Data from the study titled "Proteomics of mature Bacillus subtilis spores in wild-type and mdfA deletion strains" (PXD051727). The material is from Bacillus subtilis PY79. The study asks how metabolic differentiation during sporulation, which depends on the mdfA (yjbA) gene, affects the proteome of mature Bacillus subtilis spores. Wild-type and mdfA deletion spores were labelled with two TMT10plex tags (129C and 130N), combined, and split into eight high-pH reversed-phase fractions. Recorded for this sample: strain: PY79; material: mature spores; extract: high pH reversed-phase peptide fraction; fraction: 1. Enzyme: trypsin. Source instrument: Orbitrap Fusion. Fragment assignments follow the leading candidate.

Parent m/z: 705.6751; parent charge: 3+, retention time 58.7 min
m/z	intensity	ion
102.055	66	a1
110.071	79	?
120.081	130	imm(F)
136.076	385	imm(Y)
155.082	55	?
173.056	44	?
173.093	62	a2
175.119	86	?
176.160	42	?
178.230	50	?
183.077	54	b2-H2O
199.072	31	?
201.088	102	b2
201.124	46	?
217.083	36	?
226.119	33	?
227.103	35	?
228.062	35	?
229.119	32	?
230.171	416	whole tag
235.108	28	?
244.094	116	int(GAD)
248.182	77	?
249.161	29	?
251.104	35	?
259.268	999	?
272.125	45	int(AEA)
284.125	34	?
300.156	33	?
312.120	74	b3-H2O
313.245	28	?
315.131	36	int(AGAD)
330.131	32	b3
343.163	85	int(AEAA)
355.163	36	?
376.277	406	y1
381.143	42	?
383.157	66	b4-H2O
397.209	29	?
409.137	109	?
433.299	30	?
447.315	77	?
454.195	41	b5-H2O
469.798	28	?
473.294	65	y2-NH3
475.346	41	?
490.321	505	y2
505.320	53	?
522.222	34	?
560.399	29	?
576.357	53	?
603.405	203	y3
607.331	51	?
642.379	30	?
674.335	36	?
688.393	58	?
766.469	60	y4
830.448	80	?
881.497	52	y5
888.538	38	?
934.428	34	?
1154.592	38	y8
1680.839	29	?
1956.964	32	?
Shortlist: {"EAEAAGADFVGDTDYINK(+229.16)": 0.90}
Mods: a TMT 6/10/11-plex tag on K18; Elemental formula: C89[13C]4H140N21[15N]O34; Theoretical neutral mass: 2114.0007 Da; Error: +1.3 ppm; From protein: Large ribosomal subunit protein uL1 (rplA, Q06797); Residues: 86-103; Precursor neutral mass: 2114.003 Da; Stretches of unproven order: E1-A2, A4-V10, G11-T13